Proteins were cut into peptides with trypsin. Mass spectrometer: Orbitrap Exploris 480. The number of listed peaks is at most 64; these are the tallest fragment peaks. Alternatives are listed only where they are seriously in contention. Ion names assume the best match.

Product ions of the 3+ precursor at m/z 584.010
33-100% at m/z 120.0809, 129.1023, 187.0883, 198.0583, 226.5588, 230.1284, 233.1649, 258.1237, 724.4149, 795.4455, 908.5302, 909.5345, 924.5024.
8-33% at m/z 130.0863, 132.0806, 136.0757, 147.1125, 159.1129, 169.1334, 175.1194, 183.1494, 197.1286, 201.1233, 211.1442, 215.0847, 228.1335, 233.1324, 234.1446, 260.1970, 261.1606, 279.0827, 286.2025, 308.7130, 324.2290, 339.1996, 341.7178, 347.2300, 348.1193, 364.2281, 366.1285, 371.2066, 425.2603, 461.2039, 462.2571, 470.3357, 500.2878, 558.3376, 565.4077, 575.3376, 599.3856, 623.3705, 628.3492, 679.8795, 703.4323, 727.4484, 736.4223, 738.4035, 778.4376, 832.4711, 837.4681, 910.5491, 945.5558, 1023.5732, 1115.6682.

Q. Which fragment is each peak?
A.
147.1125,y1 +K
260.1970,y2 +L
623.3705,y5 +YSL
738.4035,y6 +D
837.4681,y7 +V
924.5024,y8 +S
1023.5732,y9 +V
261.1606,b2 +FI
599.3856,b5 +KPI
727.4484,b6 +Q
364.2281,b6(2+)
129.1023,y1-18
130.0863,y1-17
736.4223,y13-18(2+)
233.1649,a2
339.1996,int. PIQ
348.1193,int. DYS-18
366.1285,int. DYS
120.0809,immonium F
136.0757,immonium Y

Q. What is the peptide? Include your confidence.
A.
1. FIKPIQVSVDYSLLK 99%
Probably mixed in: MM(ox)INEGLLEKLDLSK (3+), giving y2 234.1446, b2 279.0827, y3 347.2300, y4 462.2571, y5 575.3376, y6 703.4323, y7 832.4711, y8 945.5558, y10 1115.6682